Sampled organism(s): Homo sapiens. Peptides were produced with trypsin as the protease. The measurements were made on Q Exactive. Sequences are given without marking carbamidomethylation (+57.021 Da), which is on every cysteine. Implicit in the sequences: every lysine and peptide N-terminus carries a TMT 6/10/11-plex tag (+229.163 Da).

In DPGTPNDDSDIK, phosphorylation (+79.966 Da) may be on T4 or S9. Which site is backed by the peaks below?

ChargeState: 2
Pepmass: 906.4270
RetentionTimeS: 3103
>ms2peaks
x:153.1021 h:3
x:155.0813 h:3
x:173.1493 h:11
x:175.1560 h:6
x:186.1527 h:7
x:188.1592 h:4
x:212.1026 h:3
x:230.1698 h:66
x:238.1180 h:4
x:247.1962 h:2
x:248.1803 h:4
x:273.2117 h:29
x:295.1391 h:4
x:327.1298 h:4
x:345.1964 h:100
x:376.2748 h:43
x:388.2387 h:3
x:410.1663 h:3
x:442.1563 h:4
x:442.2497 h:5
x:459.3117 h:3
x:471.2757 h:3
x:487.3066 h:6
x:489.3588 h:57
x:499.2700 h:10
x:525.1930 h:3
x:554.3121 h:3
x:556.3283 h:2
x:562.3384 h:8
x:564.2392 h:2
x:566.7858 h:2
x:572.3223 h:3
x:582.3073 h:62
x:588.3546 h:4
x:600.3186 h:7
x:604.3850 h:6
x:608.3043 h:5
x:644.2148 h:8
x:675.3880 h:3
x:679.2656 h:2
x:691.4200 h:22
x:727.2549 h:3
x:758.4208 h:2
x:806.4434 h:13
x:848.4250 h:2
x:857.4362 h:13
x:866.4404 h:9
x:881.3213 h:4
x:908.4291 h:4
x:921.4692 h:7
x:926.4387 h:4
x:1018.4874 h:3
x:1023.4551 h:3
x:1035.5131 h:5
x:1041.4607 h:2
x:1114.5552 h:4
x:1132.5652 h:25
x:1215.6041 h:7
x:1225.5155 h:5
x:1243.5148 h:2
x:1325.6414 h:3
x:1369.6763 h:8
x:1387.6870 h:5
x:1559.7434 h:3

Evidence: y_4 at 691.4200, y_5 at 806.4434 and y_8 at 1132.5652. Fits T4. Does not fit S9. Assigned site T4: DPGT(ph)PNDDSDIK.

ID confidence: secure
Peaks accounted for:
y_1	376.2748
y_2	489.3588
y_3	604.3850
y_4	691.4200
y_5	806.4434
y_6	921.4692
y_7	1035.5131
y_8	1132.5652
y_8^2	566.7858
b_1	345.1964
b_2	442.2497
b_3	499.2700
y_7-17	1018.4874
y_8-18	1114.5552
y_9-98	1215.6041
y_9-98^2	608.3043
y_11-98	1369.6763
b_4-98	582.3073
b_7-98	908.4291
b_8-98	1023.4551
b_10-98	1225.5155
a_3	471.2757
p-98^2	857.4362
internal-PG	155.0813
internal-PN	212.1026
internal-PND	327.1298
internal-PNDD	442.1563
internal-PNDDSD	644.2148
whole tag	230.1698